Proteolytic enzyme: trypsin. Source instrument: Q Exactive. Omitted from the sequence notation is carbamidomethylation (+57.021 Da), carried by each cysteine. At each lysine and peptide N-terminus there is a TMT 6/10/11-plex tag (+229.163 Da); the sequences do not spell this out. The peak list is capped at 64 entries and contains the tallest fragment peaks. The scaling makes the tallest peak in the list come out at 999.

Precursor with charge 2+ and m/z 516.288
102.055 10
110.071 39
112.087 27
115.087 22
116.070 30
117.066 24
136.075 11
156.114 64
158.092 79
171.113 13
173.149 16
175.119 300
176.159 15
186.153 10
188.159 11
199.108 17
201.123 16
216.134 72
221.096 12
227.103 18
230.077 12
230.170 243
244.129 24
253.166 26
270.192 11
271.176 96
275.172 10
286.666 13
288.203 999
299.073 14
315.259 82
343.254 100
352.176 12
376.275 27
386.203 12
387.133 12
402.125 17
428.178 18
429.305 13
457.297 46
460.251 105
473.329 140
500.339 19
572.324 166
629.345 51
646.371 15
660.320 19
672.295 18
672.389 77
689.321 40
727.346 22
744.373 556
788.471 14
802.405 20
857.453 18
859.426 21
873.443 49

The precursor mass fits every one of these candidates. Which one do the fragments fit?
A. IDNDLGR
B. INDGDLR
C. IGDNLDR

Answer: B

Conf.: 99%
What each peak is:
- imm. R-NH3, 112.087
- y1-NH3, 158.092
- y1, 175.119
- internal ND, 230.077
- cleaved tag, 230.170
- y2-H2O, 270.192
- y2-NH3, 271.176
- y2, 288.203
- a1, 315.259
- b1, 343.254
- y3-NH3, 386.203
- internal NDGD, 402.125
- a2, 429.305
- b2, 457.297
- y4, 460.251
- b3, 572.324
- b4, 629.345
- y6-NH3, 672.295
- y6, 689.321
- b5-NH3, 727.346
- b5, 744.373
- b6, 857.453